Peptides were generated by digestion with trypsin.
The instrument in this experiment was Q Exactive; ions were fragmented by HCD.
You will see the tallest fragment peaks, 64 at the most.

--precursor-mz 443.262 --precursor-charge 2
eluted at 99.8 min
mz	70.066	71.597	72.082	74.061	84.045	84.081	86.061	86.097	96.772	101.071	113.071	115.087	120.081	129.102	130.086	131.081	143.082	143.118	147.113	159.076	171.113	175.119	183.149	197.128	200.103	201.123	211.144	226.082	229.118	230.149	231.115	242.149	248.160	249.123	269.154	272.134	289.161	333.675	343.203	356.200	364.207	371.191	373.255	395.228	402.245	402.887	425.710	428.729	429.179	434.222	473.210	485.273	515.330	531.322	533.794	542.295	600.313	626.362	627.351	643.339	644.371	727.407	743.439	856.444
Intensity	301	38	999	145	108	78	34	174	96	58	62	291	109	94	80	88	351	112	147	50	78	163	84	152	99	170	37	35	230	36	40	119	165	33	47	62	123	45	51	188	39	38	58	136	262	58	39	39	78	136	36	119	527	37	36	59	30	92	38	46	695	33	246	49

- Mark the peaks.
  175.119: y1 +R; 289.161: y2 +N; 402.245: y3 +I; 515.330: y4 +L; 644.371: y5 +E; 743.439: y6 +V; 143.082: b2 +AA; 242.149: b3 +V; 371.191: b4 +E; 272.134: y2-NH3; 626.362: y5-H2O; 627.351: y5-NH3; 115.087: a2; 143.118: AV-CO internal; 171.113: AV internal; 201.123: VE-CO internal; 229.118: VE internal; 72.082: immonium V; 84.045: immonium E-H2O; 86.097: immonium L/I

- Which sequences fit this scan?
  #1 AAVELINR (near certain, 99%)

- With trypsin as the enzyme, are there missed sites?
  The peptide contains none.